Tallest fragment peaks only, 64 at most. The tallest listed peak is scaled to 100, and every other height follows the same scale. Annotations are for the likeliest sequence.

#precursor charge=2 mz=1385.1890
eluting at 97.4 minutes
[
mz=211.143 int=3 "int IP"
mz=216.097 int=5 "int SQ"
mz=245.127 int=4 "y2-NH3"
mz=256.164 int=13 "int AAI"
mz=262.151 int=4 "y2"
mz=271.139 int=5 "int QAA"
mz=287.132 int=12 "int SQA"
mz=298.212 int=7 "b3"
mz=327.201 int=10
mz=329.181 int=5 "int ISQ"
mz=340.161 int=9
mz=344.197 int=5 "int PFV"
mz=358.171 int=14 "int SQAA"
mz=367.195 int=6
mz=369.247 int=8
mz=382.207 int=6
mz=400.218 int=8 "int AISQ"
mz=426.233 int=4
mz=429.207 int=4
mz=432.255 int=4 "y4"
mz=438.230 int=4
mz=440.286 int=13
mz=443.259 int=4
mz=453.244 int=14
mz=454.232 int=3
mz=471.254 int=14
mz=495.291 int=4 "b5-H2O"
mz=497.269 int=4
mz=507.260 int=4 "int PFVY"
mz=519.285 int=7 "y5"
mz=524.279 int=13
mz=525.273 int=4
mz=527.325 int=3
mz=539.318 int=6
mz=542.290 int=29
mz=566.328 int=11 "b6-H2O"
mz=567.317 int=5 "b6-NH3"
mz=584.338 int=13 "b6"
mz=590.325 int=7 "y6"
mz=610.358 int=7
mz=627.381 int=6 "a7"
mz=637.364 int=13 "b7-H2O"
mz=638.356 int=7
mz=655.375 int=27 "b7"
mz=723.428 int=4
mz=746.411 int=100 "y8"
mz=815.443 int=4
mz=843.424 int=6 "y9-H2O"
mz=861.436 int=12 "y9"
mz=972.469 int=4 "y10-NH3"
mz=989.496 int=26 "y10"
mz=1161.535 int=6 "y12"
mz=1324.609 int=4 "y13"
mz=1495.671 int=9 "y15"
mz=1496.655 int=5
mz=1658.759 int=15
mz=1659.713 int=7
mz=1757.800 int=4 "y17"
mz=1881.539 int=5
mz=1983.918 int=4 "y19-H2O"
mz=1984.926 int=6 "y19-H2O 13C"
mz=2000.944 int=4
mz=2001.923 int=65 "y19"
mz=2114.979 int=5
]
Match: LAISQAAIPFVYGNYGDQN(deam)GVASGLSR (0.99)
Molecular formula: C123H189N33O40 | Error: -4.9 ppm | Cleavages seen: 15 of 26 | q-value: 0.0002 | From protein: 2-oxoacid:ferredoxin oxidoreductase, beta subunit (forB, A0A0K2G8D4) | Observed mass: 2768.363 Da | Stretches of unproven order: L1-I3, S4-A6, P9-F10, V11-Y12, G13-N14, G16-D17, G20-V21, G24-L25, S26-R27

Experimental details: Organism: Nitrospira moscoviensis. Sample conditions: run type: fraction series; strain: M-1; genome: NZ_CP011801.1; material: cells; medium: NOB mineral salts medium with nitrite; setting: membrane bioreactor, steady state; extract: soluble protein fraction, high pH reversed-phase fractionated; fraction: high pH fraction 6. The enzyme used for digestion was trypsin. The instrument used was Q Exactive.